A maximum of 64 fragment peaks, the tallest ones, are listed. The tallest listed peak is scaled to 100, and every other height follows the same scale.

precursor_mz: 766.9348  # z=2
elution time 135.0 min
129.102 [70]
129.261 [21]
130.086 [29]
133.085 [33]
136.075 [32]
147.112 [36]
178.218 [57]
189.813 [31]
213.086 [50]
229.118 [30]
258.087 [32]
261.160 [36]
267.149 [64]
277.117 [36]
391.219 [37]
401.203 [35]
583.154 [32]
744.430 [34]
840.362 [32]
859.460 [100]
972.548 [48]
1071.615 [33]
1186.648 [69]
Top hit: RLFLVDDLVDSLK
Posterior probability: 99%
Modifications: none
Chemical formula: C70H117N17O21
Precursor mass error: -3.9 ppm
Matched intensity: 43%
Bonds covered: 6 of 12
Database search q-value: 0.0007
Protein: Reticulon-4 (RTN4, Q9NQC3)
Location: 1108-1120
Species: Homo sapiens
Assigned peaks:
129.102 [70] [y1-H2O]
129.261 [21] [n/a]
130.086 [29] [y1-NH3]
133.085 [33] [n/a]
136.075 [32] [n/a]
147.112 [36] [y1]
178.218 [57] [n/a]
189.813 [31] [n/a]
213.086 [50] [n/a]
229.118 [30] [n/a]
258.087 [32] [n/a]
261.160 [36] [n/a]
267.149 [64] [n/a]
277.117 [36] [n/a]
391.219 [37] [n/a]
401.203 [35] [n/a]
583.154 [32] [n/a]
744.430 [34] [b6]
840.362 [32] [n/a]
859.460 [100] [b7]
972.548 [48] [b8]
1071.615 [33] [b9]
1186.648 [69] [b10]

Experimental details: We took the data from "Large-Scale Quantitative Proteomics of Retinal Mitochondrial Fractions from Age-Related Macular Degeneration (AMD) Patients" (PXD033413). The analysed material came from Homo sapiens. The sample was digested using trypsin. Instrument used: Orbitrap Fusion Lumos.